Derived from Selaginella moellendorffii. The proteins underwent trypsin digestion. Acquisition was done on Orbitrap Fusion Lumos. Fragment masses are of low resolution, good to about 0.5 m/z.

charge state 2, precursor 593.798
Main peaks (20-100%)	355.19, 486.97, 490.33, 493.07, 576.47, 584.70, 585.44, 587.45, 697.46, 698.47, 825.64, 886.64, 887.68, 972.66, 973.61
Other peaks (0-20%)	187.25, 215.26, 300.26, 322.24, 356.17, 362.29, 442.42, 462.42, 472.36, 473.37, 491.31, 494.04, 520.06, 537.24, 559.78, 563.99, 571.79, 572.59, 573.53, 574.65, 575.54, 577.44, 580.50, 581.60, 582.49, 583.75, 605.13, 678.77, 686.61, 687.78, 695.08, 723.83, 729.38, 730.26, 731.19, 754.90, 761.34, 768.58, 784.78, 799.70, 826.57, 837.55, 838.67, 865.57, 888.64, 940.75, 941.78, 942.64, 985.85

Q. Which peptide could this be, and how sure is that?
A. {"TLFGAPYDFR": "99%"}

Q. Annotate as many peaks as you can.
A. {"a2": 187.25, "b2": 215.26, "y2": 322.24, "b3": 362.29, "a5": 462.42, "b5-H2O": 472.36, "b5-H2O M+1": 473.37, "y8(2+)": 486.97, "b5": 490.33, "b5 M+1": 491.31, "y4-H2O": 582.49, "parent-H2O(2+)": 584.70, "b6": 587.45, "y5": 697.46, "y5 M+1": 698.47, "y6": 768.58, "y7": 825.64, "y7 M+1": 826.57, "a8": 837.55, "b8": 865.57, "y8": 972.66, "y8 M+1": 973.61}

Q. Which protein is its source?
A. Uncharacterized protein (SELMODRAFT_116387, D8SG32), residues 148 to 157; number of other genes with the same peptide: 1.

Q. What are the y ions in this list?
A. y2, y5, y6, y7 and y8.

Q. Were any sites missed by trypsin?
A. Zero missed sites.

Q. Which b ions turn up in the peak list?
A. b2, b3, b5, b6 and b8.